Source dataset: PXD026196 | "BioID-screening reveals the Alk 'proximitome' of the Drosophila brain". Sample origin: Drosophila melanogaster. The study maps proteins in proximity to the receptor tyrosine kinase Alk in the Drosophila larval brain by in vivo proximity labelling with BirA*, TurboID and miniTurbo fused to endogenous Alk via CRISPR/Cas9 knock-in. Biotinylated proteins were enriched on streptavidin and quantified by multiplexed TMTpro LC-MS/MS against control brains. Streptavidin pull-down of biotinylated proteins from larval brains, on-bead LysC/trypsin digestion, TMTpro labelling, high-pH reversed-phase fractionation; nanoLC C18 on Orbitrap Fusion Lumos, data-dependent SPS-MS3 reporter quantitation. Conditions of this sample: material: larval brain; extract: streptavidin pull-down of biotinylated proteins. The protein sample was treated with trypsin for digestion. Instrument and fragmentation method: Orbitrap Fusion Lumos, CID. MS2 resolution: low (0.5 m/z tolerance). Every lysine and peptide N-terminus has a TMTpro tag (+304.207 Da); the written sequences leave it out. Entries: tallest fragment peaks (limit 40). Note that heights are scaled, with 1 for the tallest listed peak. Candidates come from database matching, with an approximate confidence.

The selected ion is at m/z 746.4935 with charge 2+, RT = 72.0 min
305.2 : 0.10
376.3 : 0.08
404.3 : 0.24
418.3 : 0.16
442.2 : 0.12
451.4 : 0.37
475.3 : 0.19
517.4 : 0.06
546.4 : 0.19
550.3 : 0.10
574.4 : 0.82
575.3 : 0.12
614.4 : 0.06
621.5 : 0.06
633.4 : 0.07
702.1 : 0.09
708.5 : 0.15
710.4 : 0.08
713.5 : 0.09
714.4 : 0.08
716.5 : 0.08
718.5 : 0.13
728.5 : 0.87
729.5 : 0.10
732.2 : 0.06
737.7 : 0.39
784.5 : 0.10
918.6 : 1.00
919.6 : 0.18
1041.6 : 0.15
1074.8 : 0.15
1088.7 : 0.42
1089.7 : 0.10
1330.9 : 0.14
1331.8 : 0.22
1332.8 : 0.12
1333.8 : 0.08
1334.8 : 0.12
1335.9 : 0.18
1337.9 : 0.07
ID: LGVPISAVK - 0.99
Modified residues: only the fixed ones
Formula: C57[13C]14H124N12[15N]4O17
Theoretical neutral mass: 1490.9681 Da
Matched intensity: 52%
Bonds covered: 7 of 8
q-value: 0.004
Protein match: Malate dehydrogenase (Mdh1, Q8MQS7)
Position in protein: 171-179
Precursor neutral mass: 1490.972 Da
Order taken from the database: P4-I5
Assigned peaks:
m/z 451.4: y(1)
m/z 550.3: y(2)
m/z 621.5: y(3)
m/z 708.5: y(4)
m/z 918.6: y(6)
m/z 1074.8: y(8)
m/z 418.3: b(1)
m/z 475.3: b(2)
m/z 574.4: b(3)
m/z 784.5: b(5)
m/z 1041.6: b(8)
m/z 546.4: a(3)
m/z 737.7: precursor-H2O^2
m/z 575.3: b(3)+i
m/z 919.6: y(6)+i